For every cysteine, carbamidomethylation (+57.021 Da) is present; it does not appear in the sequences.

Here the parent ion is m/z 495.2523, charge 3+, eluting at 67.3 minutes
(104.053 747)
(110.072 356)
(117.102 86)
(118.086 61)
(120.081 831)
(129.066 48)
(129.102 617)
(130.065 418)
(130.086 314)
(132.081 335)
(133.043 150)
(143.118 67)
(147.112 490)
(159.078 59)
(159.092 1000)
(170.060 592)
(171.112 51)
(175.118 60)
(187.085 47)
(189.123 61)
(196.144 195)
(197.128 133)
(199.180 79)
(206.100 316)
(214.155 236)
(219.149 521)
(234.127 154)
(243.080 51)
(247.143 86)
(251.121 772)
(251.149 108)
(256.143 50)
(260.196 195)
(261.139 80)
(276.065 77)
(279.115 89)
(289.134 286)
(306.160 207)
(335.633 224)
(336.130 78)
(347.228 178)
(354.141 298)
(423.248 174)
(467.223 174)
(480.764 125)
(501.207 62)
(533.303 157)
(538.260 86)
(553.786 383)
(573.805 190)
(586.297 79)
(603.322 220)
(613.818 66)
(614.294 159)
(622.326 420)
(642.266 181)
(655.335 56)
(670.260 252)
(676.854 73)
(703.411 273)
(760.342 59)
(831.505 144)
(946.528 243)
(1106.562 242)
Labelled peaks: 147.11 -> y1+; 260.20 -> y2+; 347.23 -> y3+; 533.30 -> y4+; 703.41 -> y6+; 831.51 -> y7+; 946.53 -> y8+; 1106.56 -> y9+; 553.79 -> y9++; 603.32 -> y10++; 676.85 -> y11++; 279.12 -> b2+; 129.10 -> y1-H2O+; 130.09 -> y1-NH3+; 467.22 -> b8-H2O++; 251.12 -> a2+; 143.12 -> internal-GL-CO; 171.11 -> internal-GL; 219.15 -> internal-FV-CO; 247.14 -> internal-FV; 276.07 -> internal-CD; 104.05 -> imm. M; 120.08 -> imm. F; 133.04 -> imm. C(cam); 159.09 -> imm. W
Shortlist:
1. MFVCDKGLWSLK (secure, 99%)
Mass error: -0.8 ppm
Intensity explained: 55%
Bonds covered: 10 of 11
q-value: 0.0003
Precursor neutral mass: 1482.735 Da
Stretches of unproven order: G7-L8

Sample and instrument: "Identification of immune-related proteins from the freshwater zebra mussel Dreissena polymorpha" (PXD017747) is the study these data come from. Sample organism: Dreissena polymorpha. Digestion was done with trypsin. Run on Q Exactive HF.